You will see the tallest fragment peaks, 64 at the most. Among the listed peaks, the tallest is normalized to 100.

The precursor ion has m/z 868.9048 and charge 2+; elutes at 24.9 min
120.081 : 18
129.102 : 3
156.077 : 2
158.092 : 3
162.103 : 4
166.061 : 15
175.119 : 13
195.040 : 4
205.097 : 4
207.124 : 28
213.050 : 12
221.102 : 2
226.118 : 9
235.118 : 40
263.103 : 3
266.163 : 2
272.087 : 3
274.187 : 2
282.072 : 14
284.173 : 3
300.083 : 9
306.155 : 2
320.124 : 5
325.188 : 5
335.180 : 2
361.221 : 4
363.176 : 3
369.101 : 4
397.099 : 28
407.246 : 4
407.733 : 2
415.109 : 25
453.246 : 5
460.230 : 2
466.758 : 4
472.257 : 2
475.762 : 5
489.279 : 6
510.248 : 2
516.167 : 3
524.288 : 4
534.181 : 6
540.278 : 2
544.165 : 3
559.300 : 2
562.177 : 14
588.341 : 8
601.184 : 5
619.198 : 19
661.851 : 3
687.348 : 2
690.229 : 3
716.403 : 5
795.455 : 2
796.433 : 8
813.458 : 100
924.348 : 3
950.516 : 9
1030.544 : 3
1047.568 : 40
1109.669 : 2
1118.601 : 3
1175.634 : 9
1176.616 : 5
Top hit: DN(-nh3)SDFGAPHPQVQSVR
Confidence in the match: medium, 75%
Measured neutral mass: 1735.795 Da
What each peak is:
120.081 → Imm-F
158.092 → y1-NH3
175.119 → y1
195.040 → b2-H2O
205.097 → internal-FG
207.124 → internal-PH-CO
213.050 → b2
226.118 → internal-PQ
235.118 → internal-PH
263.103 → internal-DF
272.087 → a3
274.187 → y2
282.072 → b3-H2O
300.083 → b3
306.155 → internal-APH
320.124 → internal-DFG
325.188 → internal-PQV
361.221 → y3
363.176 → internal-HPQ
397.099 → b4-H2O
415.109 → b4
453.246 → internal-PQVQ
460.230 → internal-PHPQ
466.758 → y8-H2O++
475.762 → y8++
489.279 → y4
524.288 → y9++
534.181 → a5
540.278 → internal-PQVQS
544.165 → b5-H2O
559.300 → internal-PHPQV
562.177 → b5
588.341 → y5
601.184 → b6-H2O
619.198 → b6
661.851 → y12++
716.403 → y6
796.433 → y7-NH3
813.458 → y7
924.348 → b9
950.516 → y8
1030.544 → y9-NH3
1047.568 → y9
1118.601 → y10
1175.634 → y11

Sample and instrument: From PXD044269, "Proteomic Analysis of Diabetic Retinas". The material is from Mus musculus. Conditions of this sample: strain: C57BL/6J; material: retina; extract: global proteome (no glycan enrichment). The proteins had been digested by trypsin. MS2 spectra: HCD, acquired on LTQ Orbitrap Velos.